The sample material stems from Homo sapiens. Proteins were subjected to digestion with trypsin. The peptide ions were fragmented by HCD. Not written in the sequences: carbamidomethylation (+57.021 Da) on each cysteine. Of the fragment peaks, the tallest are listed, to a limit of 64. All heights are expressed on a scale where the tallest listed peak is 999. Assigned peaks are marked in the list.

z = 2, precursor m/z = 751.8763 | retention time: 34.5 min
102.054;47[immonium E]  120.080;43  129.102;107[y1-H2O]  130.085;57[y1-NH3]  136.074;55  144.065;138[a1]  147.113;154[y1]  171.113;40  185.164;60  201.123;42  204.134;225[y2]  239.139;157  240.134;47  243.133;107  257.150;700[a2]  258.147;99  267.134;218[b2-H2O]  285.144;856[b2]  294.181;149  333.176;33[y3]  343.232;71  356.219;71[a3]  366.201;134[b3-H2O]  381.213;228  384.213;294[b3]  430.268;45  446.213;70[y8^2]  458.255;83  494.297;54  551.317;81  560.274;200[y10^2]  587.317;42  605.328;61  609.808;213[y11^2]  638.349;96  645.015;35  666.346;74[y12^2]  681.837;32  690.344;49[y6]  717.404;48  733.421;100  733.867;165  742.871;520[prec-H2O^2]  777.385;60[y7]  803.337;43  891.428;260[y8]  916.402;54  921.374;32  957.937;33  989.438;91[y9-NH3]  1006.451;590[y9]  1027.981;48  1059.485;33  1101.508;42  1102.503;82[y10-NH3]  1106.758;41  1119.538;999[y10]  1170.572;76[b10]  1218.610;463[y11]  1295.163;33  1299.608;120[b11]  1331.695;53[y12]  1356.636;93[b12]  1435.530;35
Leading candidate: [Acetyl]-ELVLDNSRSNEGK
How sure: secure
Precursor mass error: +0.5 ppm
Source protein: Acidic leucine-rich nuclear phosphoprotein 32 family member A (ANP32A, P39687)
Protein positions: 21-33
Species: Homo sapiens
Precursor neutral mass: 1501.738 Da
Order not fixed by the main ion series: R8-N10